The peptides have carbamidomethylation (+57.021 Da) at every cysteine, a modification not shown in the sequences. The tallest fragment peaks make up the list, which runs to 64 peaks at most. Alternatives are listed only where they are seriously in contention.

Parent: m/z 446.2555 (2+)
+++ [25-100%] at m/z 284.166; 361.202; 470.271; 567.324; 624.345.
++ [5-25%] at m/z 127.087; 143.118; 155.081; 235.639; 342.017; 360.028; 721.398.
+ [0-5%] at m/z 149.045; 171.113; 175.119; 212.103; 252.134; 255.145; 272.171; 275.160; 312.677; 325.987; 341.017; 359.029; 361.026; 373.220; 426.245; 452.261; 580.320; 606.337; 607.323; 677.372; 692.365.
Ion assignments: y1 175.12, y2 272.17, y3 373.22, y4 470.27, y4++ 235.64, y5 567.32, y5++ 284.17, y6 624.35, y6++ 312.68, y7 721.40, y7++ 361.20, b2 171.11, y2-NH3 255.15, y4-H2O 452.26, y5-H2O++ 275.16, y6-H2O 606.34, y6-NH3 607.32, a2 143.12, int(PG-CO) 127.09, int(PG) 155.08, int(PGP) 252.13
First choice: GLPGPPTPR
Assignment confidence: very high
Lower-ranked matches: n/a
Modifications: none
Elemental formula: C40H66N12O11
Monoisotopic mass: 890.4974 Da
Precursor error: -1.1 ppm
Cleavages seen: 7 of 8
Protein match: Endonuclease V (ENDOV, Q8N8Q3)
Species: Homo sapiens
Residues the ladder does not order: G1-L2

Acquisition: The sample comes from Homo sapiens. Peptide fragmentation: HCD.